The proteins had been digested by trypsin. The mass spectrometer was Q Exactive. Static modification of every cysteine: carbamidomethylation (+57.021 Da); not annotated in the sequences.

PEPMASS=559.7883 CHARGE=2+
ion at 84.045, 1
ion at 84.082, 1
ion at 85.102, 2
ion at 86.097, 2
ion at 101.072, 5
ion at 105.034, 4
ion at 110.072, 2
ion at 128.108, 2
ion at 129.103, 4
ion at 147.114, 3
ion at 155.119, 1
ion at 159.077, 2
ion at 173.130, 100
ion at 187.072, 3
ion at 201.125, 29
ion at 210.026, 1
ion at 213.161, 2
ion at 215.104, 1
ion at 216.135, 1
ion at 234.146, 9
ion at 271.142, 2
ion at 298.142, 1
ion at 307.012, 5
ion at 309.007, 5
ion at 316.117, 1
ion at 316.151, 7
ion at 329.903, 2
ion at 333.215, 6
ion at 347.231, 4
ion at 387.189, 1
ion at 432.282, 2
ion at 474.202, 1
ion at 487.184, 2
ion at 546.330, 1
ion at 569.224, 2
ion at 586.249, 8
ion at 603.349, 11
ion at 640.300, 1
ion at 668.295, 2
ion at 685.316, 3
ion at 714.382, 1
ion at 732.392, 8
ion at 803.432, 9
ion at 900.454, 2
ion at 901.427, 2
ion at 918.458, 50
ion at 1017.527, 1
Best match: TVDAEGNVVSK, probability 0.99
Molecular formula: C46H79N13O19
Calculated mass: 1117.5615 Da
Explained intensity: 83%
Cleavages seen: 10 of 10
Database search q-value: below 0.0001
Measured neutral mass: 1117.562 Da
Residues whose order the peaks leave open: none
Peak identities: [(84.045, "imm. E-H2O"), (84.082, "imm. K-NH3"), (129.103, "y1-H2O"), (147.114, "y1"), (159.077, "internal-DA-CO"), (173.130, "a2"), (187.072, "internal-DA"), (201.125, "b2"), (215.104, "internal-VD"), (216.135, "y2-H2O"), (234.146, "y2"), (271.142, "internal-GNV"), (298.142, "b3-H2O"), (316.117, "internal-DAE"), (316.151, "b3"), (333.215, "y3"), (387.189, "b4"), (432.282, "y4"), (546.330, "y5"), (603.349, "y6"), (714.382, "y7-H2O"), (732.392, "y7"), (803.432, "y8"), (900.454, "y9-H2O"), (901.427, "y9-NH3"), (918.458, "y9"), (1017.527, "y10")]